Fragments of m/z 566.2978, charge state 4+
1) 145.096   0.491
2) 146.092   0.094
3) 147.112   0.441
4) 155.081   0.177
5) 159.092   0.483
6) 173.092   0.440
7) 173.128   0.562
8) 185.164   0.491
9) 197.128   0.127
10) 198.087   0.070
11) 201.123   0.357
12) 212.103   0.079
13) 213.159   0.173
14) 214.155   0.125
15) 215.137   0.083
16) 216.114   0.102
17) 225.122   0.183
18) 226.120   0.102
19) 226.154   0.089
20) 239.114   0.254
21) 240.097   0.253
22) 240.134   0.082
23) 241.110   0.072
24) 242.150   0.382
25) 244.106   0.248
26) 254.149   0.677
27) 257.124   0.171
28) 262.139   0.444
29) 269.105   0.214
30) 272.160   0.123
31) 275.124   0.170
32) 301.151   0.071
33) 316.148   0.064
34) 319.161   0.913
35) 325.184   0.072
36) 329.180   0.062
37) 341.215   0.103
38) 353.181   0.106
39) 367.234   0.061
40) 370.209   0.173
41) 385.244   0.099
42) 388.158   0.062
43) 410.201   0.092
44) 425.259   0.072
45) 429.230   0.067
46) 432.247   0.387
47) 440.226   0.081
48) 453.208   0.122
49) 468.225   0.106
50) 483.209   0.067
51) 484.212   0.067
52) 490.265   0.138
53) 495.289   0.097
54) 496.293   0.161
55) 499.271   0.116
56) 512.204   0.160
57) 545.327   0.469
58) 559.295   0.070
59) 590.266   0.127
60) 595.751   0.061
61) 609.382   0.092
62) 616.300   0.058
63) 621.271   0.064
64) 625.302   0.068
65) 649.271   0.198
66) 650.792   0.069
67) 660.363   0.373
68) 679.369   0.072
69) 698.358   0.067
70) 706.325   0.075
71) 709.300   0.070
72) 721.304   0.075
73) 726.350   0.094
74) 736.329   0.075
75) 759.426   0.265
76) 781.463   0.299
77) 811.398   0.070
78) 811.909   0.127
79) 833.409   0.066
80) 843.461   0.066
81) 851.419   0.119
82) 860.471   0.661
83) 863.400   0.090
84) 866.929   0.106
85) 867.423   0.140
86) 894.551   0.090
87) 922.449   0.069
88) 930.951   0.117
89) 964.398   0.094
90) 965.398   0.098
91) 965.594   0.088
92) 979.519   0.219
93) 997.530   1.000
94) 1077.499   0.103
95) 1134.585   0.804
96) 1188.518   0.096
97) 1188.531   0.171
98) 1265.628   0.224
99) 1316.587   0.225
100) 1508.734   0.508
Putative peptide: ATVLQQLGWMHHTVDLLGDK
Est. probability: 99%
Close rivals: n/a
Molecular formula: C101H160N28O29S | Bond coverage: 17 of 19 | Protein match: Lysine-specific demethylase 6A (KDM6A, O15550) | Species: Homo sapiens | Residues whose order the peaks leave open: A1-T2
Labelled peaks: 147.11 y1, 262.14 y2, 319.16 y3, 432.25 y4, 545.33 y5, 660.36 y6, 759.43 y7, 860.47 y8, 499.27 y9^2+, 1134.59 y10, 726.35 y12^2+, 1508.73 y13, 811.40 y14^2+, 173.09 b2, 272.16 b3, 385.24 b4, 997.53 b9, 1265.63 b11, 301.15 y3-H2O, 843.46 y8-NH3, 490.27 y9-H2O^2+, 559.30 y10-NH3^2+, 866.93 y15-NH3^2+, 930.95 y16-NH3^2+, 155.08 b2-H2O, 254.15 b3-H2O, 367.23 b4-H2O, 495.29 b5-H2O, 979.52 b9-H2O, 145.10 a2, 173.13 internal TV-CO, 185.16 internal VL-CO, 201.12 internal TV, 213.16 internal VL, 214.16 internal LQ-CO, 216.11 internal GW-CO, 239.11 internal HT, 241.11 internal MH-CO, 242.15 internal LQ, 244.11 internal GW, 257.12 internal QQ, 269.11 internal MH, 275.12 internal HH, 316.15 internal TVD, 341.22 internal VLQ, 370.21 internal LQQ, 429.23 internal TVDL, 453.21 internal HTVD, 512.20 internal GWMH, 159.09 W immonium

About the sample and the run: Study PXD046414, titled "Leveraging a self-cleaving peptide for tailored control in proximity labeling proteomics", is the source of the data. Origin (species): Homo sapiens. Sample details: material: cells; extract: streptavidin pull-down of biotinylated proteins. Protease: trypsin. Instrument | Q Exactive HF. Processing: isotope clusters collapsed and converted to charge 1; other peaks left as measured.